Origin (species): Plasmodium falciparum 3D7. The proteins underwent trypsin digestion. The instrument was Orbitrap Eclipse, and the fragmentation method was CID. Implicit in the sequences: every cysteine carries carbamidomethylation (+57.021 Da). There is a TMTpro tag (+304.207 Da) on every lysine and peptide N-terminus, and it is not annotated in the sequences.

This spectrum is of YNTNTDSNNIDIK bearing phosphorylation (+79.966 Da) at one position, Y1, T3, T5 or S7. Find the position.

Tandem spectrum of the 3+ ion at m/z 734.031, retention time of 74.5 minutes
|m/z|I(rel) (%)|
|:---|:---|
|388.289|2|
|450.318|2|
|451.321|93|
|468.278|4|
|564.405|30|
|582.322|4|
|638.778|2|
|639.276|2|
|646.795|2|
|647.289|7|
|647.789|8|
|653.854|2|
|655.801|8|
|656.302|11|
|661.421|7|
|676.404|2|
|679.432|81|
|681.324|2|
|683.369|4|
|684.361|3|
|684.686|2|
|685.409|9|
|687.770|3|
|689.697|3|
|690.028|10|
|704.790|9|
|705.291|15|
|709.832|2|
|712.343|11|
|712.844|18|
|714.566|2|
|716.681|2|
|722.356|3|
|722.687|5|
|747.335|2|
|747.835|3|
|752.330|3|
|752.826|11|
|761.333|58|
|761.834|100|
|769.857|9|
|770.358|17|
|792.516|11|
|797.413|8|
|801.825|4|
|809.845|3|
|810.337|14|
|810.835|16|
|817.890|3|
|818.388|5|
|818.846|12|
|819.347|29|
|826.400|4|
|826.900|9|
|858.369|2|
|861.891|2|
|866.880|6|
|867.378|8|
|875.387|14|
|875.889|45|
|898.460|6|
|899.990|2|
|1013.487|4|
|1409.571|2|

YNTNTDS(ph)NNIDIK, with S7 as the site. ion(s): b5 at 898.460 and b6 at 1013.487 | fits: S7 | does not fit: T5. b4 at 797.413, b5 at 898.460 and b6 at 1013.487 can be explained by S7 but not by T3. Take b4 at 797.413, b5 at 898.460 and b6 at 1013.487: this evidence fits S7 and not Y1.

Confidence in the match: 0.99
Explained peaks:
* 451.321 = y1
* 564.405 = y2
* 679.432 = y3
* 792.516 = y4
* 468.278 = b1
* 582.322 = b2
* 683.369 = b3
* 797.413 = b4
* 898.460 = b5
* 1013.487 = b6
* 661.421 = y3-H2O